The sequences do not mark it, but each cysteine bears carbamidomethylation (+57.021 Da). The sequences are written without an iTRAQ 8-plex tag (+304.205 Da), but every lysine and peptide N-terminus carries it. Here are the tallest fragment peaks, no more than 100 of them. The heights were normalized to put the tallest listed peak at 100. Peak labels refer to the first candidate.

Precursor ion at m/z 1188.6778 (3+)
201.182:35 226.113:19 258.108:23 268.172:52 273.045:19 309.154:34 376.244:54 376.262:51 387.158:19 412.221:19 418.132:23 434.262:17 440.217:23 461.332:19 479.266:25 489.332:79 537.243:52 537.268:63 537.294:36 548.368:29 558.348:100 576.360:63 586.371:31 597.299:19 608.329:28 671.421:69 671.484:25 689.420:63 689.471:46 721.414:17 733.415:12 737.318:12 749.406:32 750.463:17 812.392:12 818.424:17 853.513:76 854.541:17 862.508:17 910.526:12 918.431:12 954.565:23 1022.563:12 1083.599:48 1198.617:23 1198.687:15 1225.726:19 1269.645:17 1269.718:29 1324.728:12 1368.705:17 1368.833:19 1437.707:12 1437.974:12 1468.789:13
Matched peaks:
586.37 → y5
853.51 → y8
954.57 → y9
1083.60 → y10
1198.62 → y11
1269.65 → y12
376.24 → b1
489.33 → b2
576.36 → b3
1225.73 → b9
558.35 → b3-H2O
671.42 → b4-H2O
461.33 → a2
548.37 → a3
309.15 → internal PPN
Best hit: ALSIPPNIDVLLCEQEVVADETPAVQAVLR
Confidence: 0.90
Monoisotopic mass: 3562.9223 Da
Precursor mass error: +25.0 ppm
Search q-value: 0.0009
Order not shown by the fragments: I4-D9, V10-V18, P23-V25, Q26-R30

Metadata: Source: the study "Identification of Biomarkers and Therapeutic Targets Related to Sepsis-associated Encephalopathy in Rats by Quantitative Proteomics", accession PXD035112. Species sampled: Rattus norvegicus. Whole brains (3 pooled per tube) lysed in SDS buffer, reduced, alkylated, trypsin digested, iTRAQ 8-plex labelled, high-pH reversed-phase fractionated into 12 fractions, nano-LC C18 with data-dependent acquisition on a TripleTOF 5600. Sample details: strain: Sprague-Dawley; material: whole brain tissue; time: 24 h after surgery; mixed groups: cecal ligation and puncture sepsis and sham surgery. The peptides come from proteins digested with trypsin. The data come from TripleTOF 5600.